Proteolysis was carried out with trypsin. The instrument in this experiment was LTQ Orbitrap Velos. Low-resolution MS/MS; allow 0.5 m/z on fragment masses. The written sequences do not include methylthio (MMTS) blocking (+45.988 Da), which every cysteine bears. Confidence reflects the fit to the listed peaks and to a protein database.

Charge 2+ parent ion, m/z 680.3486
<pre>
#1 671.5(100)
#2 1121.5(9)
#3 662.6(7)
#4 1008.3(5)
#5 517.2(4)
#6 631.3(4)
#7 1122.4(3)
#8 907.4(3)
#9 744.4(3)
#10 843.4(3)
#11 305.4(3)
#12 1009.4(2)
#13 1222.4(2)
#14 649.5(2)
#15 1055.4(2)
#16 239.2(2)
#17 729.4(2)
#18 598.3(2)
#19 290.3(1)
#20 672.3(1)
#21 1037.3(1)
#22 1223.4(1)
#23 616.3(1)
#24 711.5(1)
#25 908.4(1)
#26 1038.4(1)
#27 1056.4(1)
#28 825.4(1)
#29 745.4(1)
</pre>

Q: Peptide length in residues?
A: Residue count: 12.

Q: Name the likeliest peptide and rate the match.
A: HTLTYINPDTGK
Confidence in the match: very high, 99%

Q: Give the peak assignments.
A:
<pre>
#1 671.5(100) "precursor-H2O 2+"
#2 1121.5(9) "y10"
#3 662.6(7) "unknown"
#4 1008.3(5) "y9"
#5 517.2(4) "y5"
#6 631.3(4) "y6"
#7 1122.4(3) "y10 M+1"
#8 907.4(3) "y8"
#9 744.4(3) "y7"
#10 843.4(3) "b7"
#11 305.4(3) "y3"
#12 1009.4(2) "y9 M+1"
#13 1222.4(2) "y11"
#14 649.5(2) "unknown"
#15 1055.4(2) "unknown"
#16 239.2(2) "unknown"
#17 729.4(2) "b6"
#18 598.3(2) "unknown"
#19 290.3(1) "unknown"
#20 672.3(1) "unknown"
#21 1037.3(1) "unknown"
#22 1223.4(1) "y11 M+1"
#23 616.3(1) "unknown"
#24 711.5(1) "unknown"
#25 908.4(1) "y8 M+1"
#26 1038.4(1) "unknown"
#27 1056.4(1) "unknown"
#28 825.4(1) "unknown"
#29 745.4(1) "y7 M+1"
</pre>